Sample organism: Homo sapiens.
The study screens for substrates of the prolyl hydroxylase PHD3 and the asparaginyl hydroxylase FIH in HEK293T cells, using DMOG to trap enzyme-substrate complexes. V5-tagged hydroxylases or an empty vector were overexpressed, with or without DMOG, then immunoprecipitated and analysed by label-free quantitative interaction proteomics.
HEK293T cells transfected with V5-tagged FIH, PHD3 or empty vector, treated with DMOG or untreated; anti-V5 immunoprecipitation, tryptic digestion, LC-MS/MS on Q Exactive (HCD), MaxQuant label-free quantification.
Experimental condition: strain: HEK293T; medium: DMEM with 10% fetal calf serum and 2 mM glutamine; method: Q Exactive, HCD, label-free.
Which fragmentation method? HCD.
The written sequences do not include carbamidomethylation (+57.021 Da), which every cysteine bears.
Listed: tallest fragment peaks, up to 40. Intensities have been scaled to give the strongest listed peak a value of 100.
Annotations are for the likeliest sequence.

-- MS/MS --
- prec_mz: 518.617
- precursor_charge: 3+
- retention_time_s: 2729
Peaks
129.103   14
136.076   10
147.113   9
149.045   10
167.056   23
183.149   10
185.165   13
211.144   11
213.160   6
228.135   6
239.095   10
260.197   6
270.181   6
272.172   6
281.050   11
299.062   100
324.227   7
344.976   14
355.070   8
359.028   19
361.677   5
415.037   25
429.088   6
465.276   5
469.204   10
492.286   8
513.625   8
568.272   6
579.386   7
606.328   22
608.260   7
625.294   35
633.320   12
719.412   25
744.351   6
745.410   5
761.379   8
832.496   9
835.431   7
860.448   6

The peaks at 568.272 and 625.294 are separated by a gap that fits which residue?
The interval measures 57.022 and matches glycine (G), residue mass 57.021.

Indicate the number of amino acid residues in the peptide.
14 residues long.

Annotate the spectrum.
625.294 = b6+ | 719.412 = y6+ | 606.328 = y5+ | 129.103 = y1-H2O+ | 469.204 = b4+ | 832.496 = y7+ | 147.113 = y1+ | 492.286 = y4+ | 835.431 = b8+ | 324.227 = internal PLL | 568.272 = b5+ | 260.197 = y2+ | 465.276 = y8++

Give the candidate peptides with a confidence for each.
NPQEVGPLLNTMIK
Assignment confidence: 99%
Another precursor seems to contribute: VLGVPIIVQASQAEK, 3+, precursor 517.98. Ions: 213.160 = b2+ | 270.181 = b3+ | 579.386 = b6+ | 633.320 = y6+ | 761.379 = y7+ | 860.448 = y8+